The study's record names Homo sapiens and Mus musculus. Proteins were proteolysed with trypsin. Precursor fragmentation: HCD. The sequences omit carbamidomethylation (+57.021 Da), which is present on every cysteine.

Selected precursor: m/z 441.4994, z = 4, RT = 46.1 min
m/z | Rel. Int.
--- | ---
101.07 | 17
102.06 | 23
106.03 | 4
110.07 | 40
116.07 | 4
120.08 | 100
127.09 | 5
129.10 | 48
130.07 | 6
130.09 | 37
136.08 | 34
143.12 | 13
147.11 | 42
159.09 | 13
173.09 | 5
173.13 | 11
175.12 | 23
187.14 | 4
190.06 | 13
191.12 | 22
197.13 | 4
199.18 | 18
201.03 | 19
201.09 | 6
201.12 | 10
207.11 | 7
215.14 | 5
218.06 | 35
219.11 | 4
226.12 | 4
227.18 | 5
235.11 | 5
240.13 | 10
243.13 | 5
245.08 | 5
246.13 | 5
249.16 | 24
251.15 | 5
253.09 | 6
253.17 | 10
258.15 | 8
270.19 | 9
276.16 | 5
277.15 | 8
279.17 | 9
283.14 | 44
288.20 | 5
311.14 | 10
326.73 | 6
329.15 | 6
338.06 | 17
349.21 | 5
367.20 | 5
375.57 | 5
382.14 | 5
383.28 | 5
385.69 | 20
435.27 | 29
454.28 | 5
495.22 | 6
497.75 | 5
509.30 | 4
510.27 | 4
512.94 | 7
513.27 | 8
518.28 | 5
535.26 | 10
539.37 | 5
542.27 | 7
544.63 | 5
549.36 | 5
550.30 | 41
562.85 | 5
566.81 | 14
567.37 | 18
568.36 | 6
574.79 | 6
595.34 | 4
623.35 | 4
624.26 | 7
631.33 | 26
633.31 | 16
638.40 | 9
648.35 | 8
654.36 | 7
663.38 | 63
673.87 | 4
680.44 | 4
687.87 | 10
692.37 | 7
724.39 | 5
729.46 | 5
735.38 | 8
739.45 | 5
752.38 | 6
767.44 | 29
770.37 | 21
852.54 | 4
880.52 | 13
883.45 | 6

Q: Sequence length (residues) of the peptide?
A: Length: 15 residues.

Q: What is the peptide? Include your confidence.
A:
- LLRPSLAELHDELEK - 99%

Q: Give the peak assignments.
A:
ion	m/z
y1-H2O	129.10
y1	147.11
imm. H	110.07
y1-NH3	130.09
imm. E	102.06
y6	770.37
y6²⁺	385.69
a2	199.18
y5	633.31
b8	880.52
b12²⁺	687.87
y2-H2O	258.15
y13³⁺ iso1	513.27
y9²⁺	542.27
y13³⁺	512.94
y7	883.45
y2-NH3²⁺	130.07
y8-H2O²⁺	497.75
y2	276.16
int(HDE)	382.14
y4	518.28
b2	227.18
b3	383.28
int(LRPS)	454.28
b5-H2O	549.36
b6	680.44
b11²⁺	623.35

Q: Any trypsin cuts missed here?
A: No, none.

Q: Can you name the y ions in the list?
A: y1, y2, y4, y5, y6, y7, y9 and y13.